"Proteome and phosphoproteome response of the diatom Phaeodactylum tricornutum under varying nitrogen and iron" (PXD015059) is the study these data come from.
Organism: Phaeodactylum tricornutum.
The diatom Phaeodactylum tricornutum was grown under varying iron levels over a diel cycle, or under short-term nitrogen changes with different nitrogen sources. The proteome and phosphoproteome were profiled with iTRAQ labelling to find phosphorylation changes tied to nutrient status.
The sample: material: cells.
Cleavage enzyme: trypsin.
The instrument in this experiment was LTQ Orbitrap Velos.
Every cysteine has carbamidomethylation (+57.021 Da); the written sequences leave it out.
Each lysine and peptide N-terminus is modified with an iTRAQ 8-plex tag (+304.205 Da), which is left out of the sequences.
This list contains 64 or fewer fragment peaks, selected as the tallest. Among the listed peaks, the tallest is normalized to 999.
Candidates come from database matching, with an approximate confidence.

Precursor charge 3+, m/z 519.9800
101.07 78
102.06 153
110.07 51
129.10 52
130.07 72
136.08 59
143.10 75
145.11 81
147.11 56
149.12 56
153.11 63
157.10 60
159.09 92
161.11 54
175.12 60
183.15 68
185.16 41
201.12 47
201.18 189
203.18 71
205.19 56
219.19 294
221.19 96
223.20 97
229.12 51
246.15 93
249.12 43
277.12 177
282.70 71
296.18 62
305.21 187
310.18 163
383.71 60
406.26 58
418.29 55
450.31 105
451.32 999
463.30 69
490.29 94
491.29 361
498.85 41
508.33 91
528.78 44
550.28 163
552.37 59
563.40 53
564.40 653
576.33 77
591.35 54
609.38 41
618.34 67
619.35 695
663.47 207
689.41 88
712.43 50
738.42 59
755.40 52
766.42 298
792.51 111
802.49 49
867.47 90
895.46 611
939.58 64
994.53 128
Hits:
1. WQFEVLK - 99%
Molecular formula: C61[13C]14H116N16[15N]2O17
Theoretical neutral mass: 1556.9176 Da
Error: +0.4 ppm
Source protein: leucine--tRNA ligase (PTTT1_LOCUS47273, A0A8J9XBW5)
Protein's organism: Phaeodactylum tricornutum
Neutral mass: 1556.918 Da
Order not shown by the fragments: none
Fragment annotation: 451.32 is y1 | 619.35 is b2 | 564.40 is y2 | 895.46 is b4 | 491.29 is b1 | 766.42 is b3 | 663.47 is y3 | 305.21 is intact tag | 277.12 is int FE | 102.06 is Imm-E | 994.53 is b5 | 792.51 is y4 | 159.09 is Imm-W | 867.47 is a4 | 101.07 is Imm-Q | 282.70 is y2++ | 463.30 is a1 | 939.58 is y5 | 738.42 is a3 | 591.35 is a2 | 229.12 is int EV | 201.12 is int EV-CO | 249.12 is int FE-CO